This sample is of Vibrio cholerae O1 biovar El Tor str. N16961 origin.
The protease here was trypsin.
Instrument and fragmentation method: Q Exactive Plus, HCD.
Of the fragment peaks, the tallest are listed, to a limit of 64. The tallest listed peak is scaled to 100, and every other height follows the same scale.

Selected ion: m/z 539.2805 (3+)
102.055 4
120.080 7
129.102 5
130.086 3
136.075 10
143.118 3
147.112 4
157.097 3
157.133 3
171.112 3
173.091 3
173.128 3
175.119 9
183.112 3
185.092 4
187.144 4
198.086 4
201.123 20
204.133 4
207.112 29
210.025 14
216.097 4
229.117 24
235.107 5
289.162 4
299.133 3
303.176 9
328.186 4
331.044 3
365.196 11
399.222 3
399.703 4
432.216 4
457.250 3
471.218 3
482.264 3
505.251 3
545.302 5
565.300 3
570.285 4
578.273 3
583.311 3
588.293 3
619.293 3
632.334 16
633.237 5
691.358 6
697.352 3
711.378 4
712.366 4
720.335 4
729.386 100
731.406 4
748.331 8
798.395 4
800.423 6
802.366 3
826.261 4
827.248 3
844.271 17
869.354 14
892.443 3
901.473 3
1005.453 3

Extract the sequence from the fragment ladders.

For the precursor at m/z 539.2805 in charge state 3+, the neutral mass is 1614.820 Da.

Here is the y series, read from the C-terminus and starting from water plus a proton (19.018):
y1 175.119: +156.101 = R
y2 303.176: +128.057 = Q
y3 432.216: +129.040 = E
y4 545.302: +113.086 = L/I
y5 632.334: +87.032 = S
y6 729.386: +97.052 = P
y7 800.423: +71.037 = A
y8 901.473: +101.050 = T
The last y ion falls 714.35 short of MH+, which corresponds to a stretch that the mass alone does not identify

b series, read from the N-terminus, starting from a proton (1.007):
b2 229.117: +228.110 = possibly D + L/I, or E + V, or M + P (order not shown)
b3 328.186: +99.069 = V
b4 399.222: +71.036 = A

The complement of y 901.473 lies 316.14 from b 399.222: a stretch that the mass alone does not identify

So far the sequence reads [228.110 Da]VA[316.14 Da]TAPSLEQR, with masses in place of the unread parts. L is written for L/I.

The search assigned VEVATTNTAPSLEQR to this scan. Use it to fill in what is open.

228.110: VE, 228.111 by calculation
316.14: TTN, 316.138 by calculation
The whole peptide comes to 1614.821 Da, against 1614.820 measured.

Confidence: 99%
Peak assignments:
729.386 y6
229.117 b2
201.123 a2
632.334 y5
365.196 y6(2+)
303.176 y2
175.119 y1
800.423 y7
545.302 y4
798.395 b8-H2O
198.086 internal TN-H2O
711.378 y6-H2O
102.055 imm E
216.097 internal TN
712.366 y6-NH3
328.186 b3
432.216 y3
185.092 internal PS
157.097 internal PS-CO
583.311 b6-H2O
399.222 b4
143.118 internal VA-CO
697.352 b7-H2O
173.091 internal AT
901.473 y8
482.264 b5-H2O
171.112 internal VA